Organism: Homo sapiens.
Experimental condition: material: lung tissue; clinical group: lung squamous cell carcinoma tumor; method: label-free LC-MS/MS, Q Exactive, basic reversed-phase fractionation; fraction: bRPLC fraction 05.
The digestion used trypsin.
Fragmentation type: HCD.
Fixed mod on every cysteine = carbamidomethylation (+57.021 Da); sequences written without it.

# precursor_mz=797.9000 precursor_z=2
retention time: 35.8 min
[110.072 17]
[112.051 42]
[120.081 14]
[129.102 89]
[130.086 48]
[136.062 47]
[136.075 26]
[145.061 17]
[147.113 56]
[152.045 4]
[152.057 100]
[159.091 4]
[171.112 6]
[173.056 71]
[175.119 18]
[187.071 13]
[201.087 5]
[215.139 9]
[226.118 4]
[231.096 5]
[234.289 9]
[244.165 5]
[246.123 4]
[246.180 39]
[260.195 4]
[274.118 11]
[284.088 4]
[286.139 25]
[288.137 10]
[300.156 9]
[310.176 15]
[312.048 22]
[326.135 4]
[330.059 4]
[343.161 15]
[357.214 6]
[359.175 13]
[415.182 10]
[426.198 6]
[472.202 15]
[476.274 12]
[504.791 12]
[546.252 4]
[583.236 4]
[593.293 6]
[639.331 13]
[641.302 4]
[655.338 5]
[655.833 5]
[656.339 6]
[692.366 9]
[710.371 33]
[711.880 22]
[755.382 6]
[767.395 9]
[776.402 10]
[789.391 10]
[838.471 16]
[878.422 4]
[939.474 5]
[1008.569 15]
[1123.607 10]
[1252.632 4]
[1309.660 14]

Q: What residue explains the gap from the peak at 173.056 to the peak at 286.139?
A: Gap of 113.083 observed, consistent with residue mass 113.084 for leucine or isoleucine (L/I).

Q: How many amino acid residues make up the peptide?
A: It has 14 residues.

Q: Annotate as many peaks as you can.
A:
- 147.113: y(1) +K
- 246.180: y(2) +V
- 476.274: y(4) +TE
- 639.331: y(5) +Y
- 710.371: y(6) +A
- 838.471: y(7) +K
- 1008.569: y(9) +GL
- 504.791: y(9)++
- 1123.607: y(10) +D
- 1252.632: y(11) +E
- 1309.660: y(12) +G
- 655.338: y(12)++
- 711.880: y(13)++ +L
- 173.056: b(1) +(carb)-E
- 286.139: b(2) +L
- 343.161: b(3) +G
- 472.202: b(4) +E
- 129.102: y(1)-H2O
- 130.086: y(1)-NH3
- 357.214: y(3)-H2O
- 692.366: y(6)-H2O
- 145.061: a(1)
- 789.391: precursor-NH3++
- 171.112: int(LG)
- 187.071: int(GE)
- 231.096: int(TE)
- 300.156: int(LGE)
- 415.182: int(LGED)
- 136.075: immonium Y
- 655.833: y(12)++ isotope
- 656.339: y(12)++ 2nd isotope

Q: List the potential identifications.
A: (carb)-ELGEDGLKAYTEVK
Estimated probability: 99%